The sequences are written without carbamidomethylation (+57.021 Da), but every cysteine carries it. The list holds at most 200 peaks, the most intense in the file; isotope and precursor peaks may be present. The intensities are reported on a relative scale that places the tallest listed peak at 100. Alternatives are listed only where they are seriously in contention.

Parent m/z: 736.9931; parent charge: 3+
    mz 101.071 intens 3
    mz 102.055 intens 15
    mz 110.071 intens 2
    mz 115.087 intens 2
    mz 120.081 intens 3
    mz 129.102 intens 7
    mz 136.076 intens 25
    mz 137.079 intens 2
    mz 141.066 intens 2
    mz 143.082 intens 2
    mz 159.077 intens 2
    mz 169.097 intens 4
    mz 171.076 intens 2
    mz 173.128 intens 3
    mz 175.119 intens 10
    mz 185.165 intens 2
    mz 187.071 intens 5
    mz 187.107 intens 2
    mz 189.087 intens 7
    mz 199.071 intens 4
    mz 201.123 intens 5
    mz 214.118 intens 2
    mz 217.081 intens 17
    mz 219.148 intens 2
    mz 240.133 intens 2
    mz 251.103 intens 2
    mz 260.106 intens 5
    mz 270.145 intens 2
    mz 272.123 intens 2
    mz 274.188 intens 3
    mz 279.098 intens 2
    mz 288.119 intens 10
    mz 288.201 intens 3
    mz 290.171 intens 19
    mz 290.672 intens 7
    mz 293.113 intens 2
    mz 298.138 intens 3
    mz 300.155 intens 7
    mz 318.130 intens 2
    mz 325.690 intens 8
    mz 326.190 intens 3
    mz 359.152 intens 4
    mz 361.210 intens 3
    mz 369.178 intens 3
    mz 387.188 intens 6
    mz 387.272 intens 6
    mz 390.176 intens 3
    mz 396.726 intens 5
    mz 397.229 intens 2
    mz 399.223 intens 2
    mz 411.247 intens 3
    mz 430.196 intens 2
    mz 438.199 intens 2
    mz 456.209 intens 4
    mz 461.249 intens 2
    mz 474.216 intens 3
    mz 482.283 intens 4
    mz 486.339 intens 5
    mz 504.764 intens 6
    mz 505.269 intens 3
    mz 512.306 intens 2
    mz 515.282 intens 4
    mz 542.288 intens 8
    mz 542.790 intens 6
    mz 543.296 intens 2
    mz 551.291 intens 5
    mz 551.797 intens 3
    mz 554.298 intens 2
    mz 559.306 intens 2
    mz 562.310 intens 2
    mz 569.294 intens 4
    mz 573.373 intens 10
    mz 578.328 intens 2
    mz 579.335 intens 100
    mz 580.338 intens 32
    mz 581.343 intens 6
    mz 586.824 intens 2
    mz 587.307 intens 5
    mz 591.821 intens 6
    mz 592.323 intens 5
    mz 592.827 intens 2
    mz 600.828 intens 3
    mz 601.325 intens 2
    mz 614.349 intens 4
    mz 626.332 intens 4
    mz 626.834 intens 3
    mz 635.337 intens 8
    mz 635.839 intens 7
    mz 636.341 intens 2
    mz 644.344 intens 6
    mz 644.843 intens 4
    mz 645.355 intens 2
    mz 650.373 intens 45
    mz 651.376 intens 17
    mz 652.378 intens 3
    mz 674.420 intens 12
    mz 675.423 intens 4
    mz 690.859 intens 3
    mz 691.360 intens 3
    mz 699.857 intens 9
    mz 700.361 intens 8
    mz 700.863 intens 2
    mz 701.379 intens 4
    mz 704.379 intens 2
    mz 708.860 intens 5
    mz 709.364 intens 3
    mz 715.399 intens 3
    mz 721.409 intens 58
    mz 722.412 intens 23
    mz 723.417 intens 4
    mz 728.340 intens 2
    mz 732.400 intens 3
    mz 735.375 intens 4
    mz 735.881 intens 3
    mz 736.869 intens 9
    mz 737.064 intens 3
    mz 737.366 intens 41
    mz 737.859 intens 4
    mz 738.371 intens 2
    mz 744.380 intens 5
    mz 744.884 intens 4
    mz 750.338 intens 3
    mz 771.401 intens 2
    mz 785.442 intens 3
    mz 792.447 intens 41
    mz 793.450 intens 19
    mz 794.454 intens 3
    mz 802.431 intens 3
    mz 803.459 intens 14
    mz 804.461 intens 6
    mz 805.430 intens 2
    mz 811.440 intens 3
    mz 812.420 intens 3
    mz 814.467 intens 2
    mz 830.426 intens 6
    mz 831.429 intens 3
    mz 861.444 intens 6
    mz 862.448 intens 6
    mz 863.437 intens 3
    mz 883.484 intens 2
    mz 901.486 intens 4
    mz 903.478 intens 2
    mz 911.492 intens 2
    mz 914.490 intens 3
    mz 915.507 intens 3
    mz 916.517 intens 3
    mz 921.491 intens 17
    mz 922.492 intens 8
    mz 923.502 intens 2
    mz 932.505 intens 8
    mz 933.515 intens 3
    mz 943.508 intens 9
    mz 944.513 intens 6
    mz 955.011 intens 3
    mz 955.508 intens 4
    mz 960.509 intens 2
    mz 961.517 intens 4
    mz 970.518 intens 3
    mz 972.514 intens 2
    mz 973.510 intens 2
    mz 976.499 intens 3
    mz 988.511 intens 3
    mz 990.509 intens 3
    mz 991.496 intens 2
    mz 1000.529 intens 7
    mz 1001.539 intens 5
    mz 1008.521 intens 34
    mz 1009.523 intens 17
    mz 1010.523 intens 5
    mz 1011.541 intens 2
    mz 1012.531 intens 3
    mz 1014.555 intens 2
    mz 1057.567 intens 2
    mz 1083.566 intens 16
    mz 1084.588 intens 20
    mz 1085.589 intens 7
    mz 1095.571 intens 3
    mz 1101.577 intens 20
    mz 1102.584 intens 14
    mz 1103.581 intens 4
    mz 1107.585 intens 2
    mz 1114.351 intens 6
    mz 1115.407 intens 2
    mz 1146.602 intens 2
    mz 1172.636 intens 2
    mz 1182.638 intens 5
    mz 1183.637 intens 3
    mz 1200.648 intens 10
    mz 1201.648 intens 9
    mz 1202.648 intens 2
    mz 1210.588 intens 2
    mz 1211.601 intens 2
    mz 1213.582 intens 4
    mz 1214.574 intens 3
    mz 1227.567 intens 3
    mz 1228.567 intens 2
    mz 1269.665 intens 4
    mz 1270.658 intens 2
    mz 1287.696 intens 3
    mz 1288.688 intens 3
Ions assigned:
y1+: 175.12
y2+: 288.20
y3+: 387.27
y4+: 486.34
y5+: 573.37
y6+: 674.42
y7+: 803.46
y8+: 932.51
y9+: 1095.57
y10+: 1210.59
b2+: 217.08
b3+: 318.13
y7-H2O+: 785.44
y8-H2O+: 914.49
b2-H2O+: 199.07
a2+: 189.09
imm. E: 102.06
imm. Y: 136.08
imm. Y iso1: 137.08
y6+ iso1: 675.42
y7+ iso1: 804.46
y8+ iso1: 933.52
y10+ iso1: 1211.60
Call: SETSSNDNYDYEETSVVLR at M+1 (low); else SETSSNDDYDYEETSVVLR (low)
More than one peptide fits the precursor and some of the fragments.
Likely co-fragmented peptide: ADLSSLKDLGTVSEAAAPAHVR, charge 3, m/z 736.72; its peaks: b2+ 187.07, y2+ 274.19, b3+ 300.16, b4+ 387.19, y3+ 411.25, b5+ 474.22, y4+ 482.28, y5+ 579.34, b6+ 587.31, y6+ 650.37, b7+ 715.40, y7+ 721.41, y8+ 792.45, b8+ 830.43, y9+ 921.49, b9+ 943.51, b10+ 1000.53, y10+ 1008.52, b11+ 1101.58, y11+ 1107.59, b12+ 1200.65

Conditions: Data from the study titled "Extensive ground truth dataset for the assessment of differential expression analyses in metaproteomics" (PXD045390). Cleaved with trypsin. How were the spectra acquired? On Orbitrap Exploris 480, using HCD.